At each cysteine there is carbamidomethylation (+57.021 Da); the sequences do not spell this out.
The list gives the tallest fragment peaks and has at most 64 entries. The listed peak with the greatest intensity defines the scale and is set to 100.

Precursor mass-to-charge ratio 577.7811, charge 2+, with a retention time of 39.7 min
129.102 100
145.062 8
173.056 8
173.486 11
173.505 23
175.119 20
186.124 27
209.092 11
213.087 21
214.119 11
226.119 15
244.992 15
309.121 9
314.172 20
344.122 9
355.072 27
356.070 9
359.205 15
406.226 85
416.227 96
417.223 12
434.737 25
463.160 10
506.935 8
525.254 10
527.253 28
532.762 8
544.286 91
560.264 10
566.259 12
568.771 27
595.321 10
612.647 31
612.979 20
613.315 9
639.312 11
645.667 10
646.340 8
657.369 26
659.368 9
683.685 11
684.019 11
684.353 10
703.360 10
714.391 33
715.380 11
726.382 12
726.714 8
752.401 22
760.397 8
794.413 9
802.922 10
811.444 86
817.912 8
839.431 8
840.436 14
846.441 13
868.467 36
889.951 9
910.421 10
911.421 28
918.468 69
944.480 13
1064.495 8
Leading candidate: GDNGPGLQGPSR, confident
Modified residues: none
Bond coverage: 9 of 11
Neutral mass: 1153.548 Da
Assigned peaks:
ion	m/z
y1	175.119
y3	359.205
y4	416.227
y5	544.286
y6	657.369
y7	714.391
y8	811.444
y8^2	406.226
y9	868.467
y9^2	434.737
b2	173.056
b4	344.122
y5-NH3	527.253
y8-NH3	794.413
a2	145.062

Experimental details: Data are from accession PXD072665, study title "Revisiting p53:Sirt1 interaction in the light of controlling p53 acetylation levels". The sample originates from Homo sapiens. Recorded for this sample: material: recombinant acetylated p53 with Sirt1; genotype: p53 wild type (tetrameric), acetylated by p300; treatment: Sirt1 deacetylation with NAD+; time: 0 min after Sirt1 addition; extract: ArgC digest. The experiment used HCD for fragmentation.